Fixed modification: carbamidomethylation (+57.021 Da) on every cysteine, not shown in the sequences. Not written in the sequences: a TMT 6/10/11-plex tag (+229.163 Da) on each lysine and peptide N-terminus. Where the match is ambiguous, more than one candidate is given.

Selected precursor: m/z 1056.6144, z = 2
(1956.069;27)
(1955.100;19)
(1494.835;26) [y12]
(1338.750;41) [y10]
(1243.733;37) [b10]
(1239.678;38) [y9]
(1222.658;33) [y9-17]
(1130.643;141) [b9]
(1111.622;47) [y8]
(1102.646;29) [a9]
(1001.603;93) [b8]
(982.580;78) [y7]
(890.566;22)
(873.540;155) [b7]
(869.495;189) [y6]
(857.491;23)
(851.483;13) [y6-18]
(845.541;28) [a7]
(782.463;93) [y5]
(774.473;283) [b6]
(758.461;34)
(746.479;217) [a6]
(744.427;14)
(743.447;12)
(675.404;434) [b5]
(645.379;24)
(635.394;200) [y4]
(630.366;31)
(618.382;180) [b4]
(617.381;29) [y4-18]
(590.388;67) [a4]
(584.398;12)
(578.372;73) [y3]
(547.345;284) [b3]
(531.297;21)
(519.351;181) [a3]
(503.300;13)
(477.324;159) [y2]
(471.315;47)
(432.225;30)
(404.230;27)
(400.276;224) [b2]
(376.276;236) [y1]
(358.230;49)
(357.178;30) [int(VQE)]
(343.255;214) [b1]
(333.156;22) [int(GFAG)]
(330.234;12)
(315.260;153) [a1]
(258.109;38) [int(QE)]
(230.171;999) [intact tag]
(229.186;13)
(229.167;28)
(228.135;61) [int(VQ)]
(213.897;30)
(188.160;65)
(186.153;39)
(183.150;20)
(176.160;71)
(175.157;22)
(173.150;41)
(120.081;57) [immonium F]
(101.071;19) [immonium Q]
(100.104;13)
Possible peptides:
1. LGFAGVVQEISFGTTK 99%
Mods: only the fixed ones; Monoisotopic mass: 2111.2032 Da; Precursor mass error: +5.2 ppm; Intensity explained: 87%; Bond coverage: 15 of 15; Protein match: T-complex protein 1 subunit epsilon (Cct5, P80316); Protein positions: 353-368; Protein's organism: Mus musculus; Measured neutral mass: 2111.214 Da

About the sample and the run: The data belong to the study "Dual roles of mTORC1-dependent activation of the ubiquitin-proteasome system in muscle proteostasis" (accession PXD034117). The analysed material came from Mus musculus. Experimental condition: material: skeletal muscle. Digest: trypsin. Spectra from Q Exactive HF.